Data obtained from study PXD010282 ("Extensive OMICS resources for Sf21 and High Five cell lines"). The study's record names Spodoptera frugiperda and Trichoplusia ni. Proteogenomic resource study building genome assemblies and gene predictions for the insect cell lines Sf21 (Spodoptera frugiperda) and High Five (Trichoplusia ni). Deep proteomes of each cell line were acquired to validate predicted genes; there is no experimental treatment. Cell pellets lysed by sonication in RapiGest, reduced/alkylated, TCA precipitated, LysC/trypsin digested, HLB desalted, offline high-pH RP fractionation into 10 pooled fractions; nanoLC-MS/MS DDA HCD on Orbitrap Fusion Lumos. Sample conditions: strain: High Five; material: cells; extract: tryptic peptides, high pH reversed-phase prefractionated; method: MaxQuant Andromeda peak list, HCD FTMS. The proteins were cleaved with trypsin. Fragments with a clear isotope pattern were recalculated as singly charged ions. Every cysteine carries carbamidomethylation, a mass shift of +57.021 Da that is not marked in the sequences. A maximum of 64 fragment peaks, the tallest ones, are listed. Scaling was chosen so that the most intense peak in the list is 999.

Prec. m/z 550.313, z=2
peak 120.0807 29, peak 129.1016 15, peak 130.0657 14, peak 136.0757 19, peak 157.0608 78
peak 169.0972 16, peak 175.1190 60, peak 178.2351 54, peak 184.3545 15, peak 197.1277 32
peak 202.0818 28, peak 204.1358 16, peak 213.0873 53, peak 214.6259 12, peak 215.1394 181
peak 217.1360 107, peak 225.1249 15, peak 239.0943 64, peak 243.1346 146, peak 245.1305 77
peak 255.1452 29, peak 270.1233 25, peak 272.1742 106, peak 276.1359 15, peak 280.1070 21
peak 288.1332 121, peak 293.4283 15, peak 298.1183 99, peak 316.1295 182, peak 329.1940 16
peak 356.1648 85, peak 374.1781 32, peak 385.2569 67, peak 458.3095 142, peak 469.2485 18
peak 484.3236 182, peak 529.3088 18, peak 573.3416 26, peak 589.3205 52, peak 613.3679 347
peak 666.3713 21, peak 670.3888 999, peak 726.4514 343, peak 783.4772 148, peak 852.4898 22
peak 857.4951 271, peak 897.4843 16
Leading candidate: ELMLEVIPR
Probability: 0.99
PTMs: none
Calculated mass: 1098.6107 Da
Share of listed intensity explained: 46%
Cleavages seen: 7 of 8
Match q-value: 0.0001
Source protein: Integrin alpha-PS4-like isoform X1 (LOC113497504, A0A7E5VXN6)
Residues: 740-748
Protein's organism: Trichoplusia ni
Order taken from the database: E1-L2
Explained peaks: 613.3679 y5, 726.4514 y6, 857.4951 y7, 484.3236 y4, 215.1394 a2, 243.1346 b2, 217.1360 int. LM-CO, 272.1742 y2, 356.1648 b3-H2O, 245.1305 int. LM, 385.2569 y3, 175.1190 y1, 374.1781 b3, 255.1452 y2-NH3, 469.2485 b4-H2O, 225.1249 b2-H2O